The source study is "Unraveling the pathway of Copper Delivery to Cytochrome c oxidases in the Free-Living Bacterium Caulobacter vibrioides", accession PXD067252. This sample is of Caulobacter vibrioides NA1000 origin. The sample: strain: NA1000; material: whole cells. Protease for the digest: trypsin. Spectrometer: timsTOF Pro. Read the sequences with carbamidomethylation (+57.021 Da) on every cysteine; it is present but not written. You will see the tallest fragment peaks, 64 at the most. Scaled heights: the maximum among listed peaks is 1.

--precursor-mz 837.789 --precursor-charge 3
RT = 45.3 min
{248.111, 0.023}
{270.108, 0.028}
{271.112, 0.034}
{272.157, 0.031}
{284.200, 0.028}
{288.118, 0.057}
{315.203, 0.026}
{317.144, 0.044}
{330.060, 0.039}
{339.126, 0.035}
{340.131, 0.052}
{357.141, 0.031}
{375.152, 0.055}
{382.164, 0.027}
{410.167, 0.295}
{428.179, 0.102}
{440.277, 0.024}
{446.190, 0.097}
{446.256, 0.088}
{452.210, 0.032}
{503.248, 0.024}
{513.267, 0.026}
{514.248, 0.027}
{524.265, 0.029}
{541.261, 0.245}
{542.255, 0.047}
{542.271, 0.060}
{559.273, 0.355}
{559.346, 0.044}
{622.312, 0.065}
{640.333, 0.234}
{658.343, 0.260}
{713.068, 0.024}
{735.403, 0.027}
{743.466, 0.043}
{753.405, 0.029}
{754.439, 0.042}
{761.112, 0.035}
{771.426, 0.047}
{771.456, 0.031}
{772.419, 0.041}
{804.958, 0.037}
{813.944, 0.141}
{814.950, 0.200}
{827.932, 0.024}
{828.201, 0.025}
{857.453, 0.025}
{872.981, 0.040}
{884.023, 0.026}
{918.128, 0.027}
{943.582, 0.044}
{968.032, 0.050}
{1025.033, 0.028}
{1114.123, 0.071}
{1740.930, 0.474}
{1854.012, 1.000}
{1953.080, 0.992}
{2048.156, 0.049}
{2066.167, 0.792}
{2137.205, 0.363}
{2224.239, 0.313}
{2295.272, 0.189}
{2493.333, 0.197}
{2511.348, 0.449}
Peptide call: ESASALVINPAGYGHTSIALLDALK [99%]
Formula: C112H183N29O36
Theoretical neutral mass: 2510.3381 Da
Bonds covered: 11 of 24
From protein: 3-dehydroquinate dehydratase (aroQ, B8GWN2)
Location: 67-91
Organism: Caulobacter vibrioides
Observed mass: 2510.345 Da
Stretches of unproven order: E1-S2, P10-T16, S17-I18, A19-L20, L21-K25
Peak annotations:
1854.012 → y18+
1953.080 → y19+
2066.167 → y20+
1740.930 → y17+
2511.348 → prec+
2137.205 → y21+
559.273 → b6+
2224.239 → y22+
658.343 → b7+
541.261 → b6-H2O+
640.333 → b7-H2O+
2295.272 → y23+
813.944 → y16++
428.179 → b5-H2O+
446.190 → b5+
288.118 → b3+
375.152 → b4+
968.032 → y19-H2O++
2048.156 → y20-H2O+
771.426 → b8+
559.346 → y5+
317.144 → int(SASA)
943.582 → y9+
743.466 → y7+
357.141 → b4-H2O+
284.200 → int(ALV)
1025.033 → b21-NH3++
270.108 → b3-H2O+